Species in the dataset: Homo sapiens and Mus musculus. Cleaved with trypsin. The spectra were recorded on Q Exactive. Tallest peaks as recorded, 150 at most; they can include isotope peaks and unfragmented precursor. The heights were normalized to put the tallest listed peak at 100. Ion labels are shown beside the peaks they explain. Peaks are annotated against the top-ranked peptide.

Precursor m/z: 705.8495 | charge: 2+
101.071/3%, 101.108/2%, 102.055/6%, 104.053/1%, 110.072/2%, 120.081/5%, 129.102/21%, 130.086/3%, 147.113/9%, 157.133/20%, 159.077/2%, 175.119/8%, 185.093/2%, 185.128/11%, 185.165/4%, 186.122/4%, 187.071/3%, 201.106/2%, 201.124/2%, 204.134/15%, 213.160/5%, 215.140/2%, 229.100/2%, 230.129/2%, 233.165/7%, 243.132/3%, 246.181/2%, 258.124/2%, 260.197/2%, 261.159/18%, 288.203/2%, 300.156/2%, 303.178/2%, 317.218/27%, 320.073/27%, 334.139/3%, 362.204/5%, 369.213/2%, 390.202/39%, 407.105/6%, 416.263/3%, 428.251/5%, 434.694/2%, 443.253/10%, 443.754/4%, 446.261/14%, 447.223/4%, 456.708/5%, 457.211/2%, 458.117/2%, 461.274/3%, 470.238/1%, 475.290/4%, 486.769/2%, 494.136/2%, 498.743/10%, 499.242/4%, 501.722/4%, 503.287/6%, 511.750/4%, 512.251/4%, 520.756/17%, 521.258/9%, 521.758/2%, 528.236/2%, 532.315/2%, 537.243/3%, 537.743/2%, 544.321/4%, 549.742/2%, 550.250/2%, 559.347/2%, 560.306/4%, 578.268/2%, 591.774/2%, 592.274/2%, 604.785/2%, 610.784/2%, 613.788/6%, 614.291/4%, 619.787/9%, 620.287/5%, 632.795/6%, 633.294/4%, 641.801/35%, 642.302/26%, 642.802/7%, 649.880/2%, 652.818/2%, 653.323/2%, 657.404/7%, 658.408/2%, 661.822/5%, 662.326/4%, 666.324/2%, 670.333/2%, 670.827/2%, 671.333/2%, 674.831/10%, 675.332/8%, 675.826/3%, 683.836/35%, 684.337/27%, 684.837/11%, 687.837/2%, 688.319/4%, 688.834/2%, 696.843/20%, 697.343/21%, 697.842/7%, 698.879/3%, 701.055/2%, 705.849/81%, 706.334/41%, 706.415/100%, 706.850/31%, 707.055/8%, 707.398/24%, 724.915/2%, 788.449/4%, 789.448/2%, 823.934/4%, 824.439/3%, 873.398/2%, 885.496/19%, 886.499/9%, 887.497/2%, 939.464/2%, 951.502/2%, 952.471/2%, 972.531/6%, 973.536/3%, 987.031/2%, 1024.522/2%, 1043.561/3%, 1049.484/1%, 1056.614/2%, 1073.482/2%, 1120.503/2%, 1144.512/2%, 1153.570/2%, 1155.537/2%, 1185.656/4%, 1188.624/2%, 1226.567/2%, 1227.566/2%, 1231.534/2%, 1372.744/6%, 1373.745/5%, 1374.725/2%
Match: no confident match
Precursor neutral mass: 1409.684 Da